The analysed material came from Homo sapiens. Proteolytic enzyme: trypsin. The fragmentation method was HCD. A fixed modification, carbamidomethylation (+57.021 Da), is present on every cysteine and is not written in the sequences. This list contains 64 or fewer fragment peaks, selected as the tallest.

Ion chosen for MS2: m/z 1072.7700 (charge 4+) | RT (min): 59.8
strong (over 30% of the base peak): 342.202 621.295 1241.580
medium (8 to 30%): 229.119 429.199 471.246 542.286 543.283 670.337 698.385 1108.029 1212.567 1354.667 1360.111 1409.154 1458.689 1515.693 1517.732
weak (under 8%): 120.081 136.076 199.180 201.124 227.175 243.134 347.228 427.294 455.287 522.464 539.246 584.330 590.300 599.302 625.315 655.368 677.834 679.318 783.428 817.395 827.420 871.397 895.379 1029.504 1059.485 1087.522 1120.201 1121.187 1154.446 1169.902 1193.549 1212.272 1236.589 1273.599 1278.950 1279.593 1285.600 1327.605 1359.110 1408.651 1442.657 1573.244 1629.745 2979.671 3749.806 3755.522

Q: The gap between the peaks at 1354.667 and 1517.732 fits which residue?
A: The separation is 163.065, consistent with tyrosine (Y) at residue mass 163.063.

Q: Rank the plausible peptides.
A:
1. IDLIEAGAFTNLDVVFM[Oxidation]AHPSQENAAYLPDMAEHDVTVK	0.99

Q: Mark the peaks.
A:
| m/z | ion |
|---|---|
| 120.081 | imm. F |
| 136.076 | imm. Y |
| 199.180 | int LI-CO |
| 201.124 | a(2) |
| 227.175 | int LI |
| 229.119 | b(2) |
| 243.134 | int IE |
| 342.202 | b(3) |
| 347.228 | y(3) |
| 427.294 | a(4) |
| 455.287 | b(4) |
| 471.246 | int DLIE |
| 584.330 | b(5) |
| 621.295 | y(11)++ |
| 655.368 | b(6) |
| 677.834 | y(12)++ |
| 698.385 | y(6) |
| 783.428 | b(8) |
| 827.420 | y(7) |
| 1029.504 | y(9) |
| 1059.485 | y(19)++ |
| 1108.029 | y(20)++ |
| 1120.201 | y(30)+++ |
| 1241.580 | y(11) |
| 1285.600 | y(23)++ |
| 1354.667 | y(12) |
| 1359.110 | y(24)++ |
| 1408.651 | y(25)++ |
| 1409.154 | y(25)++ M+1 |
| 1458.689 | b(27)-H2O++ |
| 1515.693 | y(27)++ |
| 1517.732 | y(13) |

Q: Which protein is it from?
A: Xaa-Arg dipeptidase (PM20D2, Q8IYS1), residues 171 to 209.